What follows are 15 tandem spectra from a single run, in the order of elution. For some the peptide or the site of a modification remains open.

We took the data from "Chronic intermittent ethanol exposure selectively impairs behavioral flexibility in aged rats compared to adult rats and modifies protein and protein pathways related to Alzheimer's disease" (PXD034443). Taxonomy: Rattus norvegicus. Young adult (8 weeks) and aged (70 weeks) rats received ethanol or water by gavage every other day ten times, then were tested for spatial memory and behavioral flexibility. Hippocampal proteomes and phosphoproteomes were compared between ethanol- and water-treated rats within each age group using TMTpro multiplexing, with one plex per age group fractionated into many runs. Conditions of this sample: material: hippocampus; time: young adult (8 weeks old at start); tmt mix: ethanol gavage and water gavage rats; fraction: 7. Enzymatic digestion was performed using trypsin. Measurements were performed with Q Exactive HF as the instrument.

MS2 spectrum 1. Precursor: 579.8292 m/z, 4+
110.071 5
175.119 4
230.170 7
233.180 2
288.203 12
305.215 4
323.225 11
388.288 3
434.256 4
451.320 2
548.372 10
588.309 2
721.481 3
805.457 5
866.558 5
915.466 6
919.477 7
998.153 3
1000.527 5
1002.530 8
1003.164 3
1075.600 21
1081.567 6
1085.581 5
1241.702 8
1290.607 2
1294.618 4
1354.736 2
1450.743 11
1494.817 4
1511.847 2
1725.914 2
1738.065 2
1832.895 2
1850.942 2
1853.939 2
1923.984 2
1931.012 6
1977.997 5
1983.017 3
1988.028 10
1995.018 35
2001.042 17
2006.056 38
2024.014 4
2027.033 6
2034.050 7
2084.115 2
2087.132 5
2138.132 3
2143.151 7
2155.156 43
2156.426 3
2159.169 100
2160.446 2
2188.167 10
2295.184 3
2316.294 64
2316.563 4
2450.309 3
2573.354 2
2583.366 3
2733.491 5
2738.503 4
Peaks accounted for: 451.320 = y1; 548.372 = y2; 805.457 = y4; 1075.600 = y7; 1450.743 = y10; 434.256 = b1; 866.558 = b2; 1241.702 = b5; 1511.847 = b8; 1494.817 = b8-NH3; 2316.294 = prec; 305.215 = whole tag
Call: (+304.21)-EK(+304.21)PYN(+0.98)GGRPC(+57.02)PK(+304.21)
Chance of being right: 0.85
Could also be: none

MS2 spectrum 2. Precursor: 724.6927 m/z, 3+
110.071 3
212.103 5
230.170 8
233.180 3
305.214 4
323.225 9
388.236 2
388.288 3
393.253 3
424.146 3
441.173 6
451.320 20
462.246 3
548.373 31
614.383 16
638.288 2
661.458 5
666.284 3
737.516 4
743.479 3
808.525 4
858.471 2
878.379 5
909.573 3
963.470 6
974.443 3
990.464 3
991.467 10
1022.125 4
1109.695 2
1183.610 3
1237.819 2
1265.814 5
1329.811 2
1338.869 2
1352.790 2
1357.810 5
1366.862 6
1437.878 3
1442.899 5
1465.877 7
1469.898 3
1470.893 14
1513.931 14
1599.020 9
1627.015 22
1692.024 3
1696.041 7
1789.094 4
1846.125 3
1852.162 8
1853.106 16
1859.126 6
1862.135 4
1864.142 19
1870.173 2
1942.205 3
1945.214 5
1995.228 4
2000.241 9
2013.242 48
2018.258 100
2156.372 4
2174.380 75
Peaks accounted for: 451.320 = y1; 614.383 = y2; 212.103 = b2; 462.246 = b4; 990.464 = b9; 110.071 = imm(H); 305.214 = whole tag
Call: NPLHNEDGLPNNDQYK(+304.21)
Chance of being right: 0.75
Could also be: none

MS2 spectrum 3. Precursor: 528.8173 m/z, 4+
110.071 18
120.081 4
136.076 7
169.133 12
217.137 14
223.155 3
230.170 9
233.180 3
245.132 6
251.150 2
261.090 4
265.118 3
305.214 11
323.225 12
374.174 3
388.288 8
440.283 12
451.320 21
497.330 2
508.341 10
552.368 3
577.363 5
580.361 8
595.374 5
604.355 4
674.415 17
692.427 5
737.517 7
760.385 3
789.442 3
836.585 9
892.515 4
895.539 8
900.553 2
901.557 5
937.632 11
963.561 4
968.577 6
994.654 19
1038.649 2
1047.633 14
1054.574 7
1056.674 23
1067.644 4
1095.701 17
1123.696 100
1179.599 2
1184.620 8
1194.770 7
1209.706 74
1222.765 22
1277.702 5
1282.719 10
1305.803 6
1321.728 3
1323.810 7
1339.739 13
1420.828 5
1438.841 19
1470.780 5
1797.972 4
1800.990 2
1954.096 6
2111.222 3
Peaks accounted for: 451.320 = y1; 508.341 = y2; 595.374 = y3; 692.427 = y4; 789.442 = y5; 737.517 = b1; 836.585 = b2; 937.632 = b3; 994.654 = b4; 1123.696 = b5; 1222.765 = b6; 1323.810 = b7; 1420.828 = b8; 577.363 = y3-H2O; 674.415 = y4-H2O; 1305.803 = b7-H2O; 1095.701 = a5; 1194.770 = a6; 305.214 = whole tag
Call: (+304.21)-K(+304.21)VTGEVTD(-18.01)PSGK(+304.21)
Chance of being right: 0.50
Could also be: (+304.21)-K(+304.21)VTGEVTDPS(-18.01)GK(+304.21) (0.30)
The site of the modification is ambiguous.

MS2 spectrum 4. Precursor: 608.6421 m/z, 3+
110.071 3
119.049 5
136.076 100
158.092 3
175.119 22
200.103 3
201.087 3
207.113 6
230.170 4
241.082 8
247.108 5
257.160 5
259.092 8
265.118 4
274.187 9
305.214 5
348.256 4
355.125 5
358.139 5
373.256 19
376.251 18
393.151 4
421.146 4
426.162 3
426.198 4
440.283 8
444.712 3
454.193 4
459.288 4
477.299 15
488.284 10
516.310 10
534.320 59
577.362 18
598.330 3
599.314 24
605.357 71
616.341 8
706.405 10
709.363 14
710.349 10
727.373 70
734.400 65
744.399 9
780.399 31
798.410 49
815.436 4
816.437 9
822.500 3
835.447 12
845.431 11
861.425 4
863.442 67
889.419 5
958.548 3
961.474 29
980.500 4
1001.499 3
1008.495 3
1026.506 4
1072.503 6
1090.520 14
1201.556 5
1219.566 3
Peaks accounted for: none made
Call: unknown

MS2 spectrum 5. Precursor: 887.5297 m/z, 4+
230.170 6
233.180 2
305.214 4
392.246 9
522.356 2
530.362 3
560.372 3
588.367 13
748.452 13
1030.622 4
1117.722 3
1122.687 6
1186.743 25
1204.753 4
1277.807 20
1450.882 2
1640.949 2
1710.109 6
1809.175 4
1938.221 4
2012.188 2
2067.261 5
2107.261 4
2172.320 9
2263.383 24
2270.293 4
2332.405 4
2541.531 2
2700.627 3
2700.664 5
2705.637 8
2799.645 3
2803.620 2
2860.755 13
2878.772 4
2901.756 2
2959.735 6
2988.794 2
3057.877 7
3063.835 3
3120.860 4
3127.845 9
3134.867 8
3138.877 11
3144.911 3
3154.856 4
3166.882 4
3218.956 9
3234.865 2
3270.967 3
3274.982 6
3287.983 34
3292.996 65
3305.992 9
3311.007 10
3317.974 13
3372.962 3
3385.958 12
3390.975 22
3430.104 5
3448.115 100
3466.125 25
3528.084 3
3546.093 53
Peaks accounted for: 522.356 = y2; 748.452 = y4; 1277.807 = y6; 1710.109 = y7; 1809.175 = y8; 1938.221 = y9; 2067.261 = y10; 2263.383 = y12; 2959.735 = y15; 392.246 = b1; 588.367 = b3; 1117.722 = b5; 2270.293 = b12; 2799.645 = b14; 2332.405 = y13-H3PO4; 3057.877 = y17-H3PO4; 1186.743 = b6-H3PO4; 1640.949 = b10-H3PO4; 2172.320 = b12-H3PO4; 560.372 = a3; 305.214 = whole tag
Call: (+304.21)-SPVPK(+304.21)S(+79.97)PVEEVK(+304.21)PK(+304.21)PEAK(+304.21)
Chance of being right: 0.98
Could also be: none

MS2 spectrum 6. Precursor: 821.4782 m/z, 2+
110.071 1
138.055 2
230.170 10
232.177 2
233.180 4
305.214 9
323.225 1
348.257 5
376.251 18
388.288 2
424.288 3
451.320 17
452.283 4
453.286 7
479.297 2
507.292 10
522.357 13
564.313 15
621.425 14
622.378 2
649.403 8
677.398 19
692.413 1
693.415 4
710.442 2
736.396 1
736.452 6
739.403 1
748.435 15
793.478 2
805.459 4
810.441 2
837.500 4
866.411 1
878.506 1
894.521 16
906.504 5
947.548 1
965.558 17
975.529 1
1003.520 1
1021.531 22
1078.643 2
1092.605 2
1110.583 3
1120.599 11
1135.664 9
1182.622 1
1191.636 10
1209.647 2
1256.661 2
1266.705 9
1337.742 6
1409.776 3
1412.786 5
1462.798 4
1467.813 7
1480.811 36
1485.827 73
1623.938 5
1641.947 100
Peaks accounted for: 451.320 = y1; 522.357 = y2; 621.425 = y3; 736.452 = y4; 837.500 = y5; 894.521 = y6; 965.558 = y7; 1078.643 = y8; 1135.664 = y9; 1266.705 = y10; 376.251 = b1; 507.292 = b2; 564.313 = b3; 677.398 = b4; 748.435 = b5; 805.459 = b6; 906.504 = b7; 1021.531 = b8; 1120.599 = b9; 1191.636 = b10; 947.548 = y7-H2O; 1003.520 = b8-H2O; 348.257 = a1; 479.297 = a2; 649.403 = a4; 878.506 = a7; 1092.605 = a9; 1641.947 = prec; 305.214 = whole tag
Call: (+304.21)-AMGIAGTDVAK(+304.21)
Chance of being right: 0.99
Could also be: none

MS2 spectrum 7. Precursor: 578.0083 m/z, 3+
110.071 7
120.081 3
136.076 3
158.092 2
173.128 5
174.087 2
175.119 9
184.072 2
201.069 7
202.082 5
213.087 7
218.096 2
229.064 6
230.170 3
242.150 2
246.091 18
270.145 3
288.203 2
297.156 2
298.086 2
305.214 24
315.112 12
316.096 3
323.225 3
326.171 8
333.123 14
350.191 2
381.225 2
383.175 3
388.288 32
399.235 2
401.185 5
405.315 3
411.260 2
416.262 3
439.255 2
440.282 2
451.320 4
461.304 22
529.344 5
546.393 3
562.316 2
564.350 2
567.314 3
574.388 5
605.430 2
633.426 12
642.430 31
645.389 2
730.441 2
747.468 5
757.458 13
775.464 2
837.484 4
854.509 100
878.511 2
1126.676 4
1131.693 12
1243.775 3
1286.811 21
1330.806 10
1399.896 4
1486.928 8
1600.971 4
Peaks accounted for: 175.119 = y1; 288.203 = y2; 416.262 = y3; 529.344 = y4; 642.430 = y5; 757.458 = y6; 854.509 = y7; 1286.811 = y8; 1399.896 = y9; 1486.928 = y10; 1600.971 = y11; 246.091 = b2; 333.123 = b3; 878.511 = b5; 158.092 = y1-NH3; 399.235 = y3-NH3; 837.484 = y7-NH3; 229.064 = b2-NH3; 315.112 = b3-H2O; 316.096 = b3-NH3; 218.096 = a2; 174.087 = internal-NS-CO; 184.072 = internal-NS-H2O; 202.082 = internal-NS; 213.087 = internal-PD; 242.150 = internal-IQ; 326.171 = internal-PDL; 439.255 = internal-PDLI; 546.393 = internal-IK(+304.21); 567.314 = internal-PDLIQ; 633.426 = internal-SIK(+304.21); 645.389 = internal-K(+304.21)PD; 747.468 = internal-NSIK(+304.21); 305.214 = whole tag
Call: MNSIK(+304.21)PDLIQLR
Chance of being right: 0.99
Could also be: none

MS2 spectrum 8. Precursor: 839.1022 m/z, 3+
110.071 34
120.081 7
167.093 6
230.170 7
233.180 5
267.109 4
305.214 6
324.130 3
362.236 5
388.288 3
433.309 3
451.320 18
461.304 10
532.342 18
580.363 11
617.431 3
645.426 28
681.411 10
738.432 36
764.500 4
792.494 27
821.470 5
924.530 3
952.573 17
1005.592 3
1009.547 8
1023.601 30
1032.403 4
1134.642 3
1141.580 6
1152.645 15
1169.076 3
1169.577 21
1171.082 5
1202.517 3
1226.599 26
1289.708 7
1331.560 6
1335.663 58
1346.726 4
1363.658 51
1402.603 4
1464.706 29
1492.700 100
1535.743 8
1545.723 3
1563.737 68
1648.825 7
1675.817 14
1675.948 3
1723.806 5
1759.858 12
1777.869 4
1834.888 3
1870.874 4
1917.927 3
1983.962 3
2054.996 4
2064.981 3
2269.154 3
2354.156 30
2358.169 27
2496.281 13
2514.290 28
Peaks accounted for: 451.320 = y1; 580.363 = y2; 681.411 = y3; 738.432 = y4; 1023.601 = y7; 1152.645 = y8; 1289.708 = y9; 1346.726 = y10; 1723.806 = y13; 1870.874 = y14; 1983.962 = y15; 2054.996 = y16; 362.236 = b1; 461.304 = b2; 532.342 = b3; 645.426 = b4; 792.494 = b5; 1009.547 = b7; 1169.577 = b8; 1226.599 = b9; 1363.658 = b10; 1492.700 = b11; 1563.737 = b12; 1777.869 = b14; 1834.888 = b15; 2064.981 = b17; 821.470 = y5-H2O; 1005.592 = y7-H2O; 1134.642 = y8-H2O; 1545.723 = b12-H2O; 1759.858 = b14-H2O; 1917.927 = b16-H2O; 433.309 = a2; 617.431 = a4; 764.500 = a5; 1141.580 = a8; 1335.663 = a10; 1464.706 = a11; 1535.743 = a12; 267.109 = internal-HE; 324.130 = internal-GHE; 110.071 = imm(H); 120.081 = imm(F); 305.214 = whole tag
Call: (+304.21)-GVALFC(+57.02)GC(+57.02)GHEALTGTEK(+304.21)
Chance of being right: 0.99
Could also be: none

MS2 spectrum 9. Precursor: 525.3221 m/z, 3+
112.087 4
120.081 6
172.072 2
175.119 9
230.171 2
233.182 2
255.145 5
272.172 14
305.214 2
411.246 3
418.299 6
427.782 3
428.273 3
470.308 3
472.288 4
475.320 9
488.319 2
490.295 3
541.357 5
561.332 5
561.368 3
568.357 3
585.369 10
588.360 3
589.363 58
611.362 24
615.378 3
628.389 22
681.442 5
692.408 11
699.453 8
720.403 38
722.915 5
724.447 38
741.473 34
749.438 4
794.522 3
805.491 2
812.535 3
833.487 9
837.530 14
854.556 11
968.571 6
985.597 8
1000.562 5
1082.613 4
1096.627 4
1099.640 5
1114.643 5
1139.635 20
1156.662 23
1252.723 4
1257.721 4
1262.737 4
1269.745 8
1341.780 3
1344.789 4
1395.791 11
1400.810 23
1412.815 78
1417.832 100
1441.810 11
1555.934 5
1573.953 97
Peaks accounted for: 175.119 = y1; 272.172 = y2; 428.273 = y3; 541.357 = y4; 628.389 = y5; 741.473 = y6; 854.556 = y7; 427.782 = y7^2; 985.597 = y8; 1099.640 = y9; 1156.662 = y10; 418.299 = b1; 475.320 = b2; 589.363 = b3; 720.403 = b4; 833.487 = b5; 255.145 = y2-NH3; 411.246 = y3-NH3; 611.362 = y5-NH3; 724.447 = y6-NH3; 837.530 = y7-NH3; 968.571 = y8-NH3; 1082.613 = y9-NH3; 1139.635 = y10-NH3; 561.368 = a3; 692.408 = a4; 805.491 = a5; 1573.953 = prec; 172.072 = internal-GN; 470.308 = internal-LSLR; 112.087 = imm(R-NH3); 305.214 = whole tag
Call: (+304.21)-LGNMILSLRPR
Chance of being right: 0.99
Could also be: none

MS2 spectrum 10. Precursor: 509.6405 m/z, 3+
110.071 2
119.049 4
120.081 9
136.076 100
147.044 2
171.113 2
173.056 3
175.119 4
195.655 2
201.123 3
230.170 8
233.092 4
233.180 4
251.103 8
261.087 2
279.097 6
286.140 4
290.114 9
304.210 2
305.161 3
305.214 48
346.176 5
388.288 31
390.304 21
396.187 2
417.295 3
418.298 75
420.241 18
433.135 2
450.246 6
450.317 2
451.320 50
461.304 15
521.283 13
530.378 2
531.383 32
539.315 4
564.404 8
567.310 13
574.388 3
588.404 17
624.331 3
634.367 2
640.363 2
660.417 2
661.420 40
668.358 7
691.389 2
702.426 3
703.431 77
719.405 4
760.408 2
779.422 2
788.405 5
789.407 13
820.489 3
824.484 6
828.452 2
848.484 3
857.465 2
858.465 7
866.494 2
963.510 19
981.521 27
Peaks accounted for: 451.320 = y1; 564.404 = y2; 661.420 = y3; 824.484 = y4; 418.298 = b1; 531.383 = b2; 588.404 = b3; 703.431 = b4; 866.494 = b5; 963.510 = b6; 848.484 = b5-H2O; 390.304 = a1; 171.113 = internal-LG; 173.056 = internal-GD; 233.092 = internal-YD(-18.01)-CO; 251.103 = internal-DY-CO; 261.087 = internal-YD(-18.01); 279.097 = internal-DY; 286.140 = internal-LGD; 433.135 = internal-GDYD(-18.01); 136.076 = imm(Y); 305.214 = whole tag
Call: (+304.21)-ILGDYD(-18.01)IK(+304.21)
Chance of being right: 0.90
Could also be: none

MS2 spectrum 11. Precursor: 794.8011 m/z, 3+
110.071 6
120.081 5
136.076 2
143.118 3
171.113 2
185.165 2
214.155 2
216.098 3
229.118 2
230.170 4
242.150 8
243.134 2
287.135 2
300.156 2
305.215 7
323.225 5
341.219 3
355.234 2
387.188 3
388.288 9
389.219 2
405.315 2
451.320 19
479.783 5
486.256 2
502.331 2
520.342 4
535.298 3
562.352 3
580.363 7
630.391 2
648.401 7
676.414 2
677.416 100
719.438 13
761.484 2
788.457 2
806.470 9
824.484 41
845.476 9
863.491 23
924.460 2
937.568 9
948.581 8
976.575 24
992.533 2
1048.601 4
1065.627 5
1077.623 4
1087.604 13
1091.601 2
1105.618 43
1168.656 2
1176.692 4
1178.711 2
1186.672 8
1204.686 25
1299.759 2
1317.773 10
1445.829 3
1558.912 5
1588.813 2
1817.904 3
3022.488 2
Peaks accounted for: 451.320 = y1; 580.363 = y2; 677.416 = y3; 824.484 = y4; 937.568 = y5; 1065.627 = y6; 1178.711 = y7; 520.342 = b2; 648.401 = b3; 719.438 = b4; 806.470 = b5; 863.491 = b6; 976.575 = b7; 1105.618 = b8; 1204.686 = b9; 1317.773 = b10; 1445.829 = b11; 1558.912 = b12; 562.352 = y2-H2O; 1048.601 = y6-NH3; 502.331 = b2-H2O; 630.391 = b3-H2O; 788.457 = b5-H2O; 845.476 = b6-H2O; 479.783 = b7-H2O^2; 1087.604 = b8-H2O; 1186.672 = b9-H2O; 1299.759 = b10-H2O; 405.315 = a1; 948.581 = a7; 1077.623 = a8; 1176.692 = a9; 143.118 = internal-GI-CO; 171.113 = internal-GI; 214.155 = internal-IQ-CO; 216.098 = internal-SQ; 229.118 = internal-EV; 242.150 = internal-IQ; 243.134 = internal-IE; 287.135 = internal-SQA; 300.156 = internal-GIE; 341.219 = internal-VIQ; 355.234 = internal-IQL; 387.188 = internal-SGIE; 389.219 = internal-QLF; 120.081 = imm(F); 305.215 = whole tag
Call: K(+304.21)SQASGIEVIQLFPEK(+304.21)
Chance of being right: 0.98
Could also be: none

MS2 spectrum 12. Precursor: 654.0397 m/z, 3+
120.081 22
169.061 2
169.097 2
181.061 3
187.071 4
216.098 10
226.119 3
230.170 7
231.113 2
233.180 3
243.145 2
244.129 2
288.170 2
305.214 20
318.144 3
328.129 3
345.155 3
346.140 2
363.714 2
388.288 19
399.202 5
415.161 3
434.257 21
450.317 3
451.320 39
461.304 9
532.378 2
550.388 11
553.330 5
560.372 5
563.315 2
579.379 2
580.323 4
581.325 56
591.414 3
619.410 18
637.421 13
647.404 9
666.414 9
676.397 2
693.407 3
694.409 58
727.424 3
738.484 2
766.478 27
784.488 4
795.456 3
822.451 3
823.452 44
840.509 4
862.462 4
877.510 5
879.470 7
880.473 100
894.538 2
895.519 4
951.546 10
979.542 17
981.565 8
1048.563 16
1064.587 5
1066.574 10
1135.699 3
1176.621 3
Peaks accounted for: 451.320 = y1; 550.388 = y2; 619.410 = y3; 766.478 = y4; 894.538 = y5; 981.565 = y6; 434.257 = b1; 581.325 = b2; 694.409 = b3; 823.452 = b4; 880.473 = b5; 979.542 = b6; 1066.574 = b7; 532.378 = y2-H2O; 877.510 = y5-NH3; 563.315 = b2-H2O; 676.397 = b3-H2O; 862.462 = b5-H2O; 1048.563 = b7-H2O; 1176.621 = b8-H2O; 553.330 = a2; 666.414 = a3; 795.456 = a4; 951.546 = a6; 169.061 = internal-EG-H2O; 169.097 = internal-S(-18.01)V; 187.071 = internal-EG; 216.098 = internal-SQ; 226.119 = internal-GVS-H2O; 244.129 = internal-GVS; 345.155 = internal-QFS(-18.01); 120.081 = imm(F); 305.214 = whole tag
Call: (+304.21)-EFIEGVSQFS(-18.01)VK(+304.21)
Chance of being right: 0.65
Could also be: (+304.21)-EFIEGVS(-18.01)QFSVK(+304.21) (0.15)
The site of the modification is ambiguous.

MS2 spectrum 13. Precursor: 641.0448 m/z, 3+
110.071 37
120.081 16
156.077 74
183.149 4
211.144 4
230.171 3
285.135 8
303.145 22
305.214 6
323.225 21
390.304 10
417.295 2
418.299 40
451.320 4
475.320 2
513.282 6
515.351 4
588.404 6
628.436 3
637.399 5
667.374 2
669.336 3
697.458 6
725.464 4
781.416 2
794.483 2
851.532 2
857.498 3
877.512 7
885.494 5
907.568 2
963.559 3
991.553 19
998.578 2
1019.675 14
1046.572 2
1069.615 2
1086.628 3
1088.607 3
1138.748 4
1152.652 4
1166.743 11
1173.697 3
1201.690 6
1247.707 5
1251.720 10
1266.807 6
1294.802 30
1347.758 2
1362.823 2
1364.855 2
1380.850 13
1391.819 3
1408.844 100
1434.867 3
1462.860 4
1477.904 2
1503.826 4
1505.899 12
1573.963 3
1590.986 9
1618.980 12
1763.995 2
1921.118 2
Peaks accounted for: 451.320 = y1; 637.399 = y2; 851.532 = y4; 475.320 = b2; 588.404 = b3; 725.464 = b4; 885.494 = b5; 998.578 = b6; 1069.615 = b7; 1152.652 = b8-H2O; 857.498 = a5; 110.071 = imm(H); 305.214 = whole tag
Call: (+304.21)-GILHC(+57.02)LATIWK(+304.21) via the M+1 peak
Chance of being right: 0.75
Could also be: none

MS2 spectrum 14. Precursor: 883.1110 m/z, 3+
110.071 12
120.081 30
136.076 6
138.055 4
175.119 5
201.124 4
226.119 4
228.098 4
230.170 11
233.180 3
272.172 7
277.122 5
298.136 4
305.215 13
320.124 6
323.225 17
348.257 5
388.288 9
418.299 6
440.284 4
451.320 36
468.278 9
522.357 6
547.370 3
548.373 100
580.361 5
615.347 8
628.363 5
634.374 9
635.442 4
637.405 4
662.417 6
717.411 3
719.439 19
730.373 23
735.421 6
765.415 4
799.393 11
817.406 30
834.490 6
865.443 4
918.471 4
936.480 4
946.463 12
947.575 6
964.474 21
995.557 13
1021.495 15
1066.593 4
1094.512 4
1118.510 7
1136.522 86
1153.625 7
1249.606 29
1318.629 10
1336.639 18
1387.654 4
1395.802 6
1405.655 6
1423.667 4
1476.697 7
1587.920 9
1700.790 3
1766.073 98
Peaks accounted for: 451.320 = y1; 548.373 = y2; 662.417 = y3; 719.439 = y4; 995.557 = y6; 1066.593 = y7; 1153.625 = y8; 468.278 = b1; 615.347 = b2; 730.373 = b3; 817.406 = b4; 964.474 = b5; 1021.495 = b6; 1136.522 = b7; 1249.606 = b8; 1336.639 = b9; 1423.667 = b10; 865.443 = y5-NH3; 799.393 = b4-H2O; 946.463 = b5-H2O; 1118.510 = b7-H2O; 1318.629 = b9-H2O; 1405.655 = b10-H2O; 1476.697 = b11-H2O; 440.284 = a1; 936.480 = a5; 201.124 = internal-LS; 277.122 = internal-IM(+31.99); 320.124 = internal-FGD; 120.081 = imm(F); 136.076 = imm(Y); 305.215 = whole tag
Call: (+304.21)-YFDSFGDLSSASAIM(+31.99)GNPK(+304.21)
Chance of being right: 0.90
Could also be: none

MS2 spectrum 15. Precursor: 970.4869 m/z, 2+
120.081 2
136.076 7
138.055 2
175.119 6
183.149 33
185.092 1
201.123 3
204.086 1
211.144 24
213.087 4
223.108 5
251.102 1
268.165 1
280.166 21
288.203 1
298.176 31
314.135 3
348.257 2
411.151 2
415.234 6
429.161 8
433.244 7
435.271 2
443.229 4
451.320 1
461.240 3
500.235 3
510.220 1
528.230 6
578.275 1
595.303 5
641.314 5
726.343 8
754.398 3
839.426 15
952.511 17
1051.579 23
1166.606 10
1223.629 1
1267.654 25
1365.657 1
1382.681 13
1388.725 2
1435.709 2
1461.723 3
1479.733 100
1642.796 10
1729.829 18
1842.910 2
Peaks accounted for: none made
Call: none found